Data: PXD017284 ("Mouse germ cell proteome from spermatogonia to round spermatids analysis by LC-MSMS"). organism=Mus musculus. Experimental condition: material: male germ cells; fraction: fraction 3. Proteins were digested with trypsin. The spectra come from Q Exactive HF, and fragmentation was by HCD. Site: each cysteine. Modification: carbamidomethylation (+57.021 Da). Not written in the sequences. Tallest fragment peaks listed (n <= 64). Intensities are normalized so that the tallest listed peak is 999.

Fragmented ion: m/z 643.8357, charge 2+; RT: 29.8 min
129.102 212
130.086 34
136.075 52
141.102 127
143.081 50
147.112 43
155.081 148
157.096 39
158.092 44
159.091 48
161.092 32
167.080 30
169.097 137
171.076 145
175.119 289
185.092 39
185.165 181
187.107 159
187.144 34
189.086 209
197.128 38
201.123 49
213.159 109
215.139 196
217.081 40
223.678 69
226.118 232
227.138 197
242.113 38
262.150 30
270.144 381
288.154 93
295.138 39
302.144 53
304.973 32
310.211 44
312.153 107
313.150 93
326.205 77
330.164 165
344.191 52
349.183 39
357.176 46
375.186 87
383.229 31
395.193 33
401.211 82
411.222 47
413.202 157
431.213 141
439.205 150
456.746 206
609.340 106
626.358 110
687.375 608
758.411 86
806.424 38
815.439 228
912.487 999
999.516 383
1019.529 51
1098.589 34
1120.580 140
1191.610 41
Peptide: STVSPGAPQLSSR - near certain, 99%
Modifications: none
Formula: C53H91N17O20
Theoretical neutral mass: 1285.6626 Da
Precursor error: -4.5 ppm
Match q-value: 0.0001
From protein: Centrosomal protein of 68 kDa (Cep68, Q8C0D9)
Residues: 168-180
Organism: Mus musculus
Stretches of unproven order: S1-T2, P8-L10
Peak annotations:
mz,ion
175.12,y1
262.15,y2
349.18,y3
687.38,y6
344.19,y6(2+)
758.41,y7
815.44,y8
912.49,y9
456.75,y9(2+)
999.52,y10
1098.59,y11
189.09,b2
288.15,b3
375.19,b4
158.09,y1-NH3
171.08,b2-H2O
270.14,b3-H2O
357.18,b4-H2O
161.09,a2
141.10,int(AP-CO)
155.08,int(PG)
157.10,int(SP-CO)
167.08,int(SP-H2O)
169.10,int(AP)
185.09,int(SP)
187.11,int(VS)
201.12,int(TV)
226.12,int(PQ)
242.11,int(SPG)
313.15,int(SPGA)